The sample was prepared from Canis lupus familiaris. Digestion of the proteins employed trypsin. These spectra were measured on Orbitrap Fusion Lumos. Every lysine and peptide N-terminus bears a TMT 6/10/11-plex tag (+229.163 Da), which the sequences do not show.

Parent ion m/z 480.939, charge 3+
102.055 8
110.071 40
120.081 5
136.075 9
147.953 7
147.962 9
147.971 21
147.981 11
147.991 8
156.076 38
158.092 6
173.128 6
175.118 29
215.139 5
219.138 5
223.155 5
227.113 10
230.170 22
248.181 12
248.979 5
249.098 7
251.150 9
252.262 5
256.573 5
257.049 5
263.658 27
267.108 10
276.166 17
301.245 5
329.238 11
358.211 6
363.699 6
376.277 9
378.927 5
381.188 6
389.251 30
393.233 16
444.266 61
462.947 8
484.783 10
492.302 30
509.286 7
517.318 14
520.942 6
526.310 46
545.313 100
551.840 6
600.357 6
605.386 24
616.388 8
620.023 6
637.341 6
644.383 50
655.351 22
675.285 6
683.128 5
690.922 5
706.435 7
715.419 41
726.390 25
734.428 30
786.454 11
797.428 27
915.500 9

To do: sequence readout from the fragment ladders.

The precursor ion at m/z 480.939 carries charge 3+, so its neutral mass is 1439.795 Da.

From a start of water plus a proton (19.018), the y ions read from the C-terminal end:
y1 175.118: +156.100 = R
y2 276.166: +101.048 = T
y3 389.251: +113.085 = L/I
y4 526.310: +137.059 = H
y5 655.351: +129.041 = E
y6 726.390: +71.039 = A
y7 797.428: +71.038 = A
Whole peptide (MH+) minus the last y ion: 643.37 = an unresolved gap

b series, N-terminal residue first, counted from a proton (1.007):
b1 329.238: +328.231 = V with the terminal +229.16
b2 444.266: +115.028 = D
b3 545.313: +101.047 = T
b4 644.383: +99.070 = V
b5 715.419: +71.036 = A
b6 786.454: +71.035 = A
b7 915.500: +129.046 = E

The peptide VDTVAAEHLTR is the match, with a theoretical mass of 1439.794 Da. Caveat: nothing in these steps tells L from I.

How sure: 99%
Interpreted peaks: 102.055 (immonium E) | 110.071 (immonium H) | 158.092 (y_1-17) | 175.118 (y_1) | 215.139 (internal LT) | 223.155 (internal HL-28) | 230.170 (whole tag) | 249.098 (internal EH-18) | 251.150 (internal HL) | 263.658 (y_4^2) | 267.108 (internal EH) | 276.166 (y_2) | 301.245 (a_1) | 329.238 (b_1) | 363.699 (y_6^2) | 389.251 (y_3) | 444.266 (b_2) | 509.286 (y_4-17) | 517.318 (a_3) | 526.310 (y_4) | 545.313 (b_3) | 616.388 (a_4) | 637.341 (y_5-18) | 644.383 (b_4) | 655.351 (y_5) | 715.419 (b_5) | 726.390 (y_6) | 786.454 (b_6) | 797.428 (y_7) | 915.500 (b_7)